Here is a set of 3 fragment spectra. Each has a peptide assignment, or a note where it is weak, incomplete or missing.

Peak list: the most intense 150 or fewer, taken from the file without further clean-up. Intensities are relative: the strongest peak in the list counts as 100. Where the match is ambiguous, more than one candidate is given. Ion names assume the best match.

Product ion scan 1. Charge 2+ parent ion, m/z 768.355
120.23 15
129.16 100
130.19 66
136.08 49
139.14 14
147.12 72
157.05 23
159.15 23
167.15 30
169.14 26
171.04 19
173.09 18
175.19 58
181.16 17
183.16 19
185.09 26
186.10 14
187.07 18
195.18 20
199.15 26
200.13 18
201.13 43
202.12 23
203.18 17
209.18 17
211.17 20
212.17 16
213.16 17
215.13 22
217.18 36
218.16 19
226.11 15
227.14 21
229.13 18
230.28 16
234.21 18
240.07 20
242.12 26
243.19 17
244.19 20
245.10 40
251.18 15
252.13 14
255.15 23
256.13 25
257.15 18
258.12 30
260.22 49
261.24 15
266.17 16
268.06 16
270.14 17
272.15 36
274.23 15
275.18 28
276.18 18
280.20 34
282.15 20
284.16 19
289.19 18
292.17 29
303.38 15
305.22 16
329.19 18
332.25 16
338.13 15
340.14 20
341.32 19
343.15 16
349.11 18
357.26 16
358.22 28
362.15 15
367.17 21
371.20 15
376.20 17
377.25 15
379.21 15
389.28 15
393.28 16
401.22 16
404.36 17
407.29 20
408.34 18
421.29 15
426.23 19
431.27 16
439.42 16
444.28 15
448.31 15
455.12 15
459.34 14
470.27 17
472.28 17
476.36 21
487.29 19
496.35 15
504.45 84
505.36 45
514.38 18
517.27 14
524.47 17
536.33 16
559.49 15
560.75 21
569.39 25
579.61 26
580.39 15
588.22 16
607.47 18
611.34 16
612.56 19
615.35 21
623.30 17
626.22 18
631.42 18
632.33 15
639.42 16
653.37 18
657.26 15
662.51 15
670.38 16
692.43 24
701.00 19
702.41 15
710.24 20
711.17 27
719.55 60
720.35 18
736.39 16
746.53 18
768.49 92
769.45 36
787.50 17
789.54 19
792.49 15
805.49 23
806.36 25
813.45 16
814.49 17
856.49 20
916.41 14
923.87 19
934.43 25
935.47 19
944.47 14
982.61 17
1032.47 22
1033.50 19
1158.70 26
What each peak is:
mz,ion
129.16,y1-H2O
504.45,y4
147.12,y1
719.55,prec-H3PO4(2+)
260.22,y2
136.08,immonium Y
292.17,b2
275.18,b2-NH3
934.43,b8-H3PO4
1032.47,b8
407.29,y3
746.53,y6
431.27,a3 or y7(2+)
274.23,b2-H2O
389.28,y3-H2O
120.23,immonium F
657.26,b5-H2O
Candidates:
- KYS(ph)DTDIEPFLK [fairly high, 90%]
- KYSDT(ph)DIEPFLK [very low, 10%]
Positional isomers that this scan does not fully resolve.
Monoisotopic mass: 1534.6956 Da
Measured neutral mass: 1534.695 Da

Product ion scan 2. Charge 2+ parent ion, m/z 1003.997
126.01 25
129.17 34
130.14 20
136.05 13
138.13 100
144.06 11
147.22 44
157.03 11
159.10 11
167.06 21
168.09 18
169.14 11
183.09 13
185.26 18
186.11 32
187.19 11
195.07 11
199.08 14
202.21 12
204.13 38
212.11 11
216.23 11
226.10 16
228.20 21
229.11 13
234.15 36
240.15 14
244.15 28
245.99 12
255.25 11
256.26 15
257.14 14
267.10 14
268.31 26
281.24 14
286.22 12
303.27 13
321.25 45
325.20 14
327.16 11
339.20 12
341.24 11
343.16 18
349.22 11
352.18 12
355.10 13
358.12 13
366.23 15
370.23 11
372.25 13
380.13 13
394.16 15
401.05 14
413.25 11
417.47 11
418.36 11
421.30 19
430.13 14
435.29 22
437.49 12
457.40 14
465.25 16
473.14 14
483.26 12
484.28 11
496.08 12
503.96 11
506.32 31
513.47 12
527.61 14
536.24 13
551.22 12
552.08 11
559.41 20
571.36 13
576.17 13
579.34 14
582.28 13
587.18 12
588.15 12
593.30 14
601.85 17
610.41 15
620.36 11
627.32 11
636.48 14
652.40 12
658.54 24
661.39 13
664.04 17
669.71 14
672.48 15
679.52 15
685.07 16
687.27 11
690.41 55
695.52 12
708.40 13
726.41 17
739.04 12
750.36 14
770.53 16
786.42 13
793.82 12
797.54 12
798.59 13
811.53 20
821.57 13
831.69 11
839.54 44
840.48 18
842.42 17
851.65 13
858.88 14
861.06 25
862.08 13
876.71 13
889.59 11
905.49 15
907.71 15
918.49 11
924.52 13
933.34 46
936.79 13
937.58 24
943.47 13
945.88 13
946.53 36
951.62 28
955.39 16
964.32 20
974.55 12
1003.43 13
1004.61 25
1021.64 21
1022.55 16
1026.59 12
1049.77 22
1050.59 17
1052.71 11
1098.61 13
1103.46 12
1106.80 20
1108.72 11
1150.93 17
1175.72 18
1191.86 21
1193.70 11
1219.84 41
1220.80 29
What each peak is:
mz,ion
690.41,y7
321.25,y3
147.22,y1
839.54,b9
1219.84,b13-H3PO4
234.15,y2
129.17,y1-H2O
506.32,y5
1220.80,b13-H3PO4+i
1049.77,b11
435.29,y4
228.20,b3
811.53,a9
840.48,b9+i
1050.59,b11+i
593.30,y6
325.20,b4
303.27,y3-H2O
821.57,b9-H2O
483.26,b6
216.23,y2-H2O
Candidates:
- LGGPSASLRPLTS(ph)PSANSSK [fairly high, 95%]
Monoisotopic mass: 2005.9834 Da
Measured neutral mass: 2005.979 Da

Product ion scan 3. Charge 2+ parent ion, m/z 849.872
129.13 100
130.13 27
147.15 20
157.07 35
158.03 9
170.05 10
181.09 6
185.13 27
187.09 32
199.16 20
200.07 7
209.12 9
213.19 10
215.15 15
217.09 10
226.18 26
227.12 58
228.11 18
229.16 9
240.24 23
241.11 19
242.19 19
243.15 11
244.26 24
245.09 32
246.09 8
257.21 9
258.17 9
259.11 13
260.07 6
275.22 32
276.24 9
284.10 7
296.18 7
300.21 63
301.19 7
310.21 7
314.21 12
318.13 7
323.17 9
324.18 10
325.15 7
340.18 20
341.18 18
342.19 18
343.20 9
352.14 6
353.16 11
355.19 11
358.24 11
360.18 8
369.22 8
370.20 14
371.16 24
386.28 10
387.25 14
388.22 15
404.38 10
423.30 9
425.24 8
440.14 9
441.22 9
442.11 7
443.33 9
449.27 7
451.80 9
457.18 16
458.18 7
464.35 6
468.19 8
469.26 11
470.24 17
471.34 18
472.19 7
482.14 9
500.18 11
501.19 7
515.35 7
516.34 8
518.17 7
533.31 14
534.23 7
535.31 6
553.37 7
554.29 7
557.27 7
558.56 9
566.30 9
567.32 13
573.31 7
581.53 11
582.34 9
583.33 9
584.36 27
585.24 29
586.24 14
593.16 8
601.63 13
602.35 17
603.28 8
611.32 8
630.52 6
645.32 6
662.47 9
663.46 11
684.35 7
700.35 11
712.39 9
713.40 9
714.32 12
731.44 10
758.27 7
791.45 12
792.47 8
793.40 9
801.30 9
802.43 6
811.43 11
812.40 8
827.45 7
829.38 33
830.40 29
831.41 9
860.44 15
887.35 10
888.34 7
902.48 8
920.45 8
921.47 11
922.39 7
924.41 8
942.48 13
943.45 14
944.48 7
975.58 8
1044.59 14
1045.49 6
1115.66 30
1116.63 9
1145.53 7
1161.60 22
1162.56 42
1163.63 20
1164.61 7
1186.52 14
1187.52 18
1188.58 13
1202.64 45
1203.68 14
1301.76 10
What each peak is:
mz,ion
129.13,y1-H2O
300.21,b3
1202.64,y11-H3PO4
157.07,a2
1115.66,y10-H3PO4
185.13,b2
584.36,y5-H2O
226.18,y2-H2O
244.26,y2
147.15,y1
471.34,y4
602.35,y5
860.44,y7
1044.59,y9-H3PO4
1203.68,y11-H3PO4+i
1301.76,y12-H3PO4
731.44,y6
1116.63,y10-H3PO4+i
468.19,b5-H2O
603.28,y5+i
975.58,y8
557.27,b6
472.19,y4+i
1045.49,y9-H3PO4+i
Candidates:
- ALDVSAS(ph)DEEMARPK [low, 55%]
- ALDVS(ph)ASDEEMARPK [low, 40%]
Positional isomers that this scan does not fully resolve.
Measured neutral mass: 1697.729 Da

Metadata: Sample source (organism): Mus musculus. Run on Orbitrap Fusion Lumos. Fragments were measured at unit resolution, so match them within 0.5 m/z.